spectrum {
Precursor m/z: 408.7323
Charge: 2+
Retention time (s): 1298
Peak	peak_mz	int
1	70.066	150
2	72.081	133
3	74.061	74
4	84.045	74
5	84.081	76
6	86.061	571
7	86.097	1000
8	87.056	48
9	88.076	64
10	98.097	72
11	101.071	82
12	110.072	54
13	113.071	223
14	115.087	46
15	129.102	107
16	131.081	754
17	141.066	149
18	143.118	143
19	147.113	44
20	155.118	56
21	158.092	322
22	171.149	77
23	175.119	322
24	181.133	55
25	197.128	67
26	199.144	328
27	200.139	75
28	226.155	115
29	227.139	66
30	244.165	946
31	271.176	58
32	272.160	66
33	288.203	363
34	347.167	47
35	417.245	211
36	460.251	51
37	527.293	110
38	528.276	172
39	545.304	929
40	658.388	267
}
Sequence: SALQLER
Estimated probability: 40%
Lower-ranked matches: something else (60%)
Measured neutral mass: 815.450 Da
Fragment assignments:
ion	m/z
immonium E-H2O	84.045
immonium L/I	86.097
immonium Q	101.071
a2	131.081
b2-H2O	141.066
y1-NH3	158.092
y1	175.119
a3	244.165
b3	272.160
y3	417.245
y4-H2O	527.293
y4-NH3	528.276
y4	545.304
y5	658.388

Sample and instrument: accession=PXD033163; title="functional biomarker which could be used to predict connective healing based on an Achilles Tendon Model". Species of origin: Homo sapiens. The sample: material: Achilles tendon biopsy; clinical group: acute Achilles tendon rupture; method: C18 nanoLC, Q Exactive HF, data-dependent HCD. Proteins were digested with trypsin. Fragmentation by HCD.